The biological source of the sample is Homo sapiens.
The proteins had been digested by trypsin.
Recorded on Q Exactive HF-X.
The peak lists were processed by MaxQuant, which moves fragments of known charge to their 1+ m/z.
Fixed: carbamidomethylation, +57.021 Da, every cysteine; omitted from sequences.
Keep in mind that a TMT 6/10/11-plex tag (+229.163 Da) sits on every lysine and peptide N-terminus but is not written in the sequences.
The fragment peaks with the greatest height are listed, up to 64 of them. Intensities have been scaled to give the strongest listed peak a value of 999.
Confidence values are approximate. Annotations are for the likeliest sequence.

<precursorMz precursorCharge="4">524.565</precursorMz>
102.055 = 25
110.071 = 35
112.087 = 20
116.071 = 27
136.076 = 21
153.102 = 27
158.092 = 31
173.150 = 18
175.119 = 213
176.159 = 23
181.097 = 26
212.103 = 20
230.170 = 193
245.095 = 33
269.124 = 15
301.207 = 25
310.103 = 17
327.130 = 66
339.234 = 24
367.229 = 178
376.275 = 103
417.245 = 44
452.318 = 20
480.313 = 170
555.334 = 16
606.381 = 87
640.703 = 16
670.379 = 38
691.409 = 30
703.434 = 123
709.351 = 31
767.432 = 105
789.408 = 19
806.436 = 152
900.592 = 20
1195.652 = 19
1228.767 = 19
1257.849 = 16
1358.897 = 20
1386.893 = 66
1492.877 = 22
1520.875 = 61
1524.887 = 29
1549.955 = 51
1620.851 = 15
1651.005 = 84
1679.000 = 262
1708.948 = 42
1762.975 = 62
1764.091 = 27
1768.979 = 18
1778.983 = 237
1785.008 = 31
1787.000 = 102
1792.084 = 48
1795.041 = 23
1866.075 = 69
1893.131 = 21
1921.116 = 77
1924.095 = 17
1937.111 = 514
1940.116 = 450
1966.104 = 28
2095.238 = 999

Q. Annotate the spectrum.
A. 175.119 y1 +R, 417.245 y3 +IE, 709.351 y5 +YE, 1195.652 y7 +KE, 1795.041 y10 +IKE, 301.207 b1 +A, 900.592 b4 +IKE, 1257.849 b5 +K, 1386.893 b6 +E, 1549.955 b7 +Y, 1679.000 b8 +E, 1792.084 b9 +I, 1921.116 b10 +E, 158.092 y1-NH3, 1358.897 a6, 1651.005 a8, 1764.091 a9, 1893.131 a10, 2095.238 precursor, 102.055 Imm-E, 112.087 Imm-R-NH3, 136.076 Imm-Y, 230.170 tag ion

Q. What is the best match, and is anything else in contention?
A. {"AIKEKEYEIER": "99%"}

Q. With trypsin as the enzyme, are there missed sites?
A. Missed after K3 and K5; count 2.

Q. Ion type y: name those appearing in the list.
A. y1, y3, y5, y7 and y10.